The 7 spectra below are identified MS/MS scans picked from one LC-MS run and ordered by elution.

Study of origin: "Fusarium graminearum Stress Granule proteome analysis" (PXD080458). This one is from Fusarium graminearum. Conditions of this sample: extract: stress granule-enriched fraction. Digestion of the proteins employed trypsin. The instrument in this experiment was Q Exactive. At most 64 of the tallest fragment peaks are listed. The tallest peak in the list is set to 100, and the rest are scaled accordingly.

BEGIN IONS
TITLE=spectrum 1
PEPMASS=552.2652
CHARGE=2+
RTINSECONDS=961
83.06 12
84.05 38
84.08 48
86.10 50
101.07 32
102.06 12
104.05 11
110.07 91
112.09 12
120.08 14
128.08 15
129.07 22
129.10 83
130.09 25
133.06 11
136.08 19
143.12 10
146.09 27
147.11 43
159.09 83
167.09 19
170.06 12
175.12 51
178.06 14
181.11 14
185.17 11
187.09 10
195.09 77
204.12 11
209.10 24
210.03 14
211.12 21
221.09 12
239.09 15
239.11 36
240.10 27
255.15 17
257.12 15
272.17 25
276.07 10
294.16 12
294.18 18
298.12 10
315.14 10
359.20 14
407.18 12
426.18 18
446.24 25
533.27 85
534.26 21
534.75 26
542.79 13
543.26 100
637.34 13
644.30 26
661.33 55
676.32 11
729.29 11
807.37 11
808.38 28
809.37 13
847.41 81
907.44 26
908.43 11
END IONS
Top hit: QQWQSSSPR
Reliability: very high
Peaks accounted for: 84.05 Imm-Q-NH3, 101.07 a1, 112.09 Imm-R-NH3, 159.09 Imm-W, 175.12 y1, 239.11 b2-H2O, 240.10 b2-NH3, 255.15 y2-NH3, 257.12 b2, 272.17 y2, 359.20 y3, 426.18 b3-NH3, 446.24 y4, 533.27 y5, 543.26 p-H2O²⁺, 644.30 y6-NH3, 661.33 y6, 847.41 y7

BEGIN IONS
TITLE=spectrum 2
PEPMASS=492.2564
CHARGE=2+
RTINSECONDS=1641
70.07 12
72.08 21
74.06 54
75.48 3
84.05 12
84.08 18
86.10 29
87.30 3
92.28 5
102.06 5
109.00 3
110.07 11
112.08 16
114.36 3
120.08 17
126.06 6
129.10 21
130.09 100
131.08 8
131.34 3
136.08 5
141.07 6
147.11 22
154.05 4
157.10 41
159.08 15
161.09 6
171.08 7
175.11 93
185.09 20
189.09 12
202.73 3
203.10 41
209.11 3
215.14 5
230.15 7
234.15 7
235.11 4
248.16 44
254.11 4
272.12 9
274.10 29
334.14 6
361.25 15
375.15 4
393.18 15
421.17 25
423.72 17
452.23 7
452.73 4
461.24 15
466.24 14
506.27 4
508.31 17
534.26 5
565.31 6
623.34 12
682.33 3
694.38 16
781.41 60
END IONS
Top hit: TTSADFITK
Reliability: very high
Peaks accounted for: 74.06 a1, 84.08 Imm-K-NH3, 86.10 Imm-L/I, 120.08 Imm-F, 129.10 y1-H2O, 130.09 y1-NH3, 131.08 int(SA-CO), 141.07 int(SA-H2O), 147.11 y1, 159.08 int(SA), 161.09 int(TS-CO), 171.08 int(TS-H2O), 175.11 a2, 185.09 b2-H2O, 189.09 int(TS), 203.10 b2, 215.14 int(IT), 230.15 y2-H2O, 248.16 y2, 272.12 b3-H2O, 274.10 int(SAD), 334.14 int(ADF), 361.25 y3, 375.15 int(TSAD), 421.17 int(SADF), 508.31 y4, 623.34 y5, 694.38 y6, 781.41 y7

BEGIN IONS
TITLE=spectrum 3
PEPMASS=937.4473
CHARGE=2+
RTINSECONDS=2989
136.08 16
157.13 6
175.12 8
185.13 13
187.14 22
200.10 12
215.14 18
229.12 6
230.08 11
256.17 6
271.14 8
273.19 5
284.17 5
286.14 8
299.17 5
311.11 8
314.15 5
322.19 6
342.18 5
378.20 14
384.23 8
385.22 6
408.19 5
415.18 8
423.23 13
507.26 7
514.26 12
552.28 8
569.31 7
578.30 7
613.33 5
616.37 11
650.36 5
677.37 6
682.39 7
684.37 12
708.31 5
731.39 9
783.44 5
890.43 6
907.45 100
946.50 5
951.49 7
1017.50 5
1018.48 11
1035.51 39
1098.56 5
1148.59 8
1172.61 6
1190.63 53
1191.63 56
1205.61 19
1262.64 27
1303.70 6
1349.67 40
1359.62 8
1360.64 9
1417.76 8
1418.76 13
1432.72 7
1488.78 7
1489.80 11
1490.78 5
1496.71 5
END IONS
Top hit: TLYM(+15.99)SGGIQPC(+57.02)NITFR
Reliability: very high
Peaks accounted for: 136.08 Imm-Y, 175.12 y1, 187.14 a2, 215.14 b2, 299.17 int(GIQ), 311.11 int(YM(+15.99)), 322.19 y2, 378.20 b3, 423.23 y3, 650.36 y5, 890.43 y7-NH3, 907.45 y7, 1017.50 y8-H2O, 1018.48 y8-NH3, 1035.51 y8, 1148.59 y9, 1205.61 y10, 1262.64 y11, 1349.67 y12, 1496.71 y13
Likely also present: ADVEVTC(+57.02)FGYDGIDAIK/2 at m/z 936.94, with 286.14 b3, 415.18 b4, 616.37 y6, 731.39 y7, 951.49 y9, 1098.56 y10, 1359.62 y12

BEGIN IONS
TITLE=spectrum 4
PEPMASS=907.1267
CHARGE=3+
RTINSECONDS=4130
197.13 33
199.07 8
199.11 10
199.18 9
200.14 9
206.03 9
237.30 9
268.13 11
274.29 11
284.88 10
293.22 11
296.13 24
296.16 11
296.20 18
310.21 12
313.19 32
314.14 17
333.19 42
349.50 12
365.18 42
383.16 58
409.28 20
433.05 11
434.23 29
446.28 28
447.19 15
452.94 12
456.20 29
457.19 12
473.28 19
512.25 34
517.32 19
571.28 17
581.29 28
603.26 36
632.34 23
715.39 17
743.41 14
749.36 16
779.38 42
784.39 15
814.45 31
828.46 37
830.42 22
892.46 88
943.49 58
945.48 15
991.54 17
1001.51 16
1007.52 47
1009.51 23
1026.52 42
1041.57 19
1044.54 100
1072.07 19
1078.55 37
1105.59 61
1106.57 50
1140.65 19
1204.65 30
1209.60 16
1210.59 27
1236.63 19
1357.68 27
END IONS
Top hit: VPVLYGNAETPSESAVNVLM(+15.99)DALWK
Reliability: very high
Peaks accounted for: 197.13 b2, 199.11 int(TP), 296.13 int(PSE-H2O), 296.20 b3, 310.21 int(PVL), 313.19 int(VNV), 314.14 int(PSE), 333.19 y2, 409.28 b4, 446.28 y3, 447.19 int(LM(+15.99)DA), 473.28 int(PVLY), 517.32 y4, 571.28 int(PSESAV), 632.34 y5, 743.41 b7, 779.38 y6, 814.45 b8, 828.46 y7-CH4SO, 892.46 y7, 943.49 b9, 991.54 y8, 1026.52 b10-H2O, 1041.57 y9-CH4SO, 1044.54 b10, 1105.59 y9, 1140.65 y10-CH4SO, 1204.65 y10, 1210.59 b12-H2O, 1357.68 b13

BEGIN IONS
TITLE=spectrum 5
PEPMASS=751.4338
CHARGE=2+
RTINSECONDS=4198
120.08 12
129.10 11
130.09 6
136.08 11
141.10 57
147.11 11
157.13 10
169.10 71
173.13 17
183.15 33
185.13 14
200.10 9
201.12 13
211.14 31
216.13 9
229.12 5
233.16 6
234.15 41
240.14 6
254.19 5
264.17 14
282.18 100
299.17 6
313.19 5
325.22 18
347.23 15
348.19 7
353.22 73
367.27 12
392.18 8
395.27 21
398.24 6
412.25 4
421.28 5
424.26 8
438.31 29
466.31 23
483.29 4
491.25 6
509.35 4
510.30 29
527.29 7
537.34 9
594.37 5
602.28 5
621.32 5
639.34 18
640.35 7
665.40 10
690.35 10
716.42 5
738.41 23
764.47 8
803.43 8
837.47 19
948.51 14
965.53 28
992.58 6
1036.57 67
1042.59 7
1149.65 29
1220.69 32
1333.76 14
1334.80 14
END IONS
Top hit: APLALAQVVEYLSK
Reliability: very high
Peaks accounted for: 129.10 y1-H2O, 130.09 y1-NH3, 136.08 Imm-Y, 141.10 a2, 147.11 y1, 157.13 int(LA-CO), 169.10 b2, 173.13 int(LS-CO), 183.15 int(PL-CO), 185.13 int(LA), 200.10 int(AQ), 201.12 int(LS), 211.14 int(PL), 216.13 y2-H2O, 229.12 int(VE), 234.15 y2, 254.19 a3, 264.17 b3-H2O, 282.18 b3, 299.17 int(AQV), 313.19 int(LAQ), 325.22 a4, 347.23 y3, 353.22 b4, 392.18 int(VEY), 395.27 int(PLAL), 398.24 int(AQVV), 412.25 int(LAQV), 438.31 a5, 466.31 b5, 491.25 int(VVEY), 509.35 a6, 510.30 y4, 537.34 b6, 621.32 y5-H2O, 639.34 y5, 665.40 b7, 738.41 y6, 764.47 b8, 837.47 y7, 948.51 y8-NH3, 965.53 y8, 992.58 b10, 1036.57 y9, 1149.65 y10, 1220.69 y11, 1333.76 y12

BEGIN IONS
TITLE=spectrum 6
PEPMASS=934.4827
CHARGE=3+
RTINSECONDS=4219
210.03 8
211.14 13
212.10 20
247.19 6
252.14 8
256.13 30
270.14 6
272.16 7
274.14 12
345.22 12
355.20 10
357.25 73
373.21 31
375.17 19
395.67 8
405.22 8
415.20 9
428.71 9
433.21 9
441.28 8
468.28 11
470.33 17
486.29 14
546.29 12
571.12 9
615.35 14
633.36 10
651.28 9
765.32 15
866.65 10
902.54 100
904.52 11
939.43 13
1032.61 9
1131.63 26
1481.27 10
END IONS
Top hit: TTAVLFPNYFENC(+57.02)LTQPATYLPIK
Reliability: high
Peaks accounted for: 211.14 int(LP), 212.10 int(PN), 252.14 int(PAT-H2O), 256.13 b3-H2O, 270.14 int(PAT), 272.16 int(TAV), 274.14 b3, 345.22 a4, 355.20 b4-H2O, 357.25 y3, 373.21 b4, 375.17 int(PNY), 433.21 int(PATY), 468.28 b5-H2O, 470.33 y4, 486.29 b5, 546.29 int(PATYL), 615.35 b6-H2O, 633.36 b6, 651.28 int(PNYFE), 765.32 int(PNYFEN), 902.54 y8, 1131.63 y10

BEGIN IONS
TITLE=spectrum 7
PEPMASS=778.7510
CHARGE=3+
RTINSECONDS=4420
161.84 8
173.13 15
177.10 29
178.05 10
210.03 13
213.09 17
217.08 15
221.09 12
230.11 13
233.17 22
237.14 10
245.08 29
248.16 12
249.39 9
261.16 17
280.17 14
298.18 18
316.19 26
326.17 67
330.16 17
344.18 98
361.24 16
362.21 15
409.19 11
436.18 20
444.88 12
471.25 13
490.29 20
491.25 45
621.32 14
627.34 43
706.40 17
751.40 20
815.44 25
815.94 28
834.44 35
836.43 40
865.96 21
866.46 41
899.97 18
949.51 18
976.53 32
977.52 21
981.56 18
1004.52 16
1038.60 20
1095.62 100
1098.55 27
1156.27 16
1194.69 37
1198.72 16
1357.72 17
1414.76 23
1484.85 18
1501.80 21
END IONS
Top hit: (+42.01)-TSIFLTGASGYVGGQLLHELTK
Reliability: very high
Peaks accounted for: 213.09 b2-H2O, 230.11 int(TGA), 233.17 int(IF-CO), 237.14 y4-NH3²⁺, 248.16 y2, 261.16 int(IF), 316.19 a3, 326.17 b3-H2O, 344.18 b3, 361.24 y3, 362.21 y6-NH3²⁺, 490.29 y4, 491.25 b4, 627.34 y5, 751.40 y14²⁺, 815.44 y16²⁺, 815.94 y16²⁺ M+1, 865.96 y17²⁺, 866.46 y17²⁺ M+1, 981.56 y8, 1038.60 y9, 1095.62 y10, 1194.69 y11, 1357.72 y12, 1414.76 y13, 1501.80 y14